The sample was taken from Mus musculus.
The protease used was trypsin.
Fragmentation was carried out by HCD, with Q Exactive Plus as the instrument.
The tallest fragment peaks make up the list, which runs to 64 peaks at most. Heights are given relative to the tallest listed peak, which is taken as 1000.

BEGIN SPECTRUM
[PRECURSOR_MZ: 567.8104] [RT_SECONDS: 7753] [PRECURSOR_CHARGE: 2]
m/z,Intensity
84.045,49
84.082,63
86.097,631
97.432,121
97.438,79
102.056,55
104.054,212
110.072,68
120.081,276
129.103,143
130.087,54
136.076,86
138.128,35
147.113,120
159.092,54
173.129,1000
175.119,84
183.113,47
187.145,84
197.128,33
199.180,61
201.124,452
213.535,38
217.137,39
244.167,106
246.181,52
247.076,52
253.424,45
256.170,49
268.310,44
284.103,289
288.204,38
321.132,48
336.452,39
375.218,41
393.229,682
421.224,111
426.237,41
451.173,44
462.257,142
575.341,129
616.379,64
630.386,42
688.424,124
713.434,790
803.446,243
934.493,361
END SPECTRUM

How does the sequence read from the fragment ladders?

The uncharged mass of the precursor at m/z 567.8104 (2+) is 1133.606 Da.

For the y series, read from the C-terminus and start from water plus a proton (19.018):
y1 147.113: +128.095 = K
y2 246.181: +99.068 = V
y4 462.257: +216.076 = a gap that may be C + L/I, or D + T, or E + S (this step gives no order)
y5 575.341: +113.084 = L/I
y6 688.424: +113.083 = L/I
y7 803.446: +115.022 = D
y8 934.493: +131.047 = M
Whole peptide (MH+) minus the last y ion: 200.12 = a gap that may be L/I + S, or T + V (this step gives no order)

So far the sequence reads (200.12 Da)MDLL(216.076 Da)VK, with masses in place of the unread parts. Any L could be I.

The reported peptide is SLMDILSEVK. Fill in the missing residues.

200.12 Da is SL, whose residues add up to 200.116.
216.076 Da is SE, whose residues add up to 216.075.
The whole peptide comes to 1133.600 Da, against 1133.606 measured.

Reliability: very strong, 99%
Annotation: 173.129 = a2; 393.229 = y7-H2O^2; 86.097 = imm. L/I; 201.124 = b2; 934.493 = y8; 803.446 = y7; 104.054 = imm. M; 129.103 = y1-H2O; 462.257 = y4; 575.341 = y5; 688.424 = y6; 147.113 = y1; 84.082 = imm. K-NH3; 102.056 = imm. E; 130.087 = y1-NH3; 246.181 = y2; 247.076 = internal MD; 84.045 = imm. E-H2O; 183.113 = b2-H2O